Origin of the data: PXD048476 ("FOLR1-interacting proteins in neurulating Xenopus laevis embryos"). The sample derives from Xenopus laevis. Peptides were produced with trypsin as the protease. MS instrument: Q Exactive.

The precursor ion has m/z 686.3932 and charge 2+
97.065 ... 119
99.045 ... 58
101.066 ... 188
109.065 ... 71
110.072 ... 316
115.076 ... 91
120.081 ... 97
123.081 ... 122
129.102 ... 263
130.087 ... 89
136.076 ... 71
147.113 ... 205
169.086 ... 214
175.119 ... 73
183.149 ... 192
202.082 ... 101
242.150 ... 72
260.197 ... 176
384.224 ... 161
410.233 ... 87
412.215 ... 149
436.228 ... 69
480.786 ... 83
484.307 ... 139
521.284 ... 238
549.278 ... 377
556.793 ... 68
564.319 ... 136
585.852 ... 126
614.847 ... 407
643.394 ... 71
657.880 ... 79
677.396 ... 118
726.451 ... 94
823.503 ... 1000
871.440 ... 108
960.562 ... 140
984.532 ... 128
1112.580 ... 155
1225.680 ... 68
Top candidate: (cam)-SGPIHPPQIQLK
Estimated probability: 0.60
Not ruled out: anything else - 0.40
Marked peaks:
* 147.11 = y1 +K
* 260.20 = y2 +L
* 726.45 = y6
* 823.50 = y7 +P
* 960.56 = y8 +H
* 480.79 = y8^2
* 585.85 = y10^2 +PI
* 202.08 = b2 +(cam)-SG
* 412.22 = b4 +PI
* 549.28 = b5 +H
* 871.44 = b8 +PPQ
* 436.23 = b8^2
* 984.53 = b9 +I
* 1112.58 = b10 +Q
* 556.79 = b10^2
* 1225.68 = b11 +L
* 129.10 = y1-H2O
* 130.09 = y1-NH3
* 484.31 = y4-NH3
* 384.22 = a4
* 521.28 = a5
* 242.15 = int(QI)
* 677.40 = int(PPQIQL)
* 110.07 = immonium H